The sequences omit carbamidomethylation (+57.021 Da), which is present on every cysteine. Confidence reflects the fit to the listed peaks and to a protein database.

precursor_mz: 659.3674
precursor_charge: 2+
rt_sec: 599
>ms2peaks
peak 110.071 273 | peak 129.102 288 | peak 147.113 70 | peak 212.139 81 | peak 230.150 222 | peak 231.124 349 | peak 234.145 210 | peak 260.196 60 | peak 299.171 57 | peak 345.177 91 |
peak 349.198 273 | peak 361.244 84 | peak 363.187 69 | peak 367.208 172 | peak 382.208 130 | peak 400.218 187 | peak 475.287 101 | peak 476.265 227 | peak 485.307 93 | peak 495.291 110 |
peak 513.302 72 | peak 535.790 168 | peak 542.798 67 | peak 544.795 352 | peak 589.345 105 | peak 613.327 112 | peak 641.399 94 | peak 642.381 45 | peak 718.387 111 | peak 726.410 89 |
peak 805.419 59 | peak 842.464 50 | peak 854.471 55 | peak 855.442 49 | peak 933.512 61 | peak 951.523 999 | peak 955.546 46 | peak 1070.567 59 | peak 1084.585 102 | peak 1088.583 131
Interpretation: TKHPQLHIESK (99%)
Mods: none | Elemental formula: C58H96N18O17 | Monoisotopic mass: 1316.7201 Da | Mass error: +0.1 ppm | Intensity explained: 71% | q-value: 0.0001 | Measured neutral mass: 1316.720 Da | Order not fixed by the main ion series: T1-K2
Fragment matches: y1 (147.113), y2 (234.145), y3 (363.187), y5 (613.327), y6 (726.410), y7 (854.471), y8 (951.523), y9 (1088.583), y9 2+ (544.795), b2 (230.150), b3 (367.208), b7 (842.464), b8 (955.546), b9 (1084.585), b9 2+ (542.798), y1-H2O (129.102), y3-H2O (345.177), y8-H2O (933.512), y9-H2O (1070.567), y9-H2O 2+ (535.790), b2-H2O (212.139), b3-H2O (349.198), internal-PQLHI (589.345), internal-PQLHIE (718.387), H immonium (110.071)

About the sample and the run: The origin of the sample is Homo sapiens. Sample conditions: material: right atrium biopsy; clinical group: mitral valve regurgitation; fraction: 4. Proteolysis was carried out with trypsin. The instrument was Q Exactive, and the fragmentation method was HCD.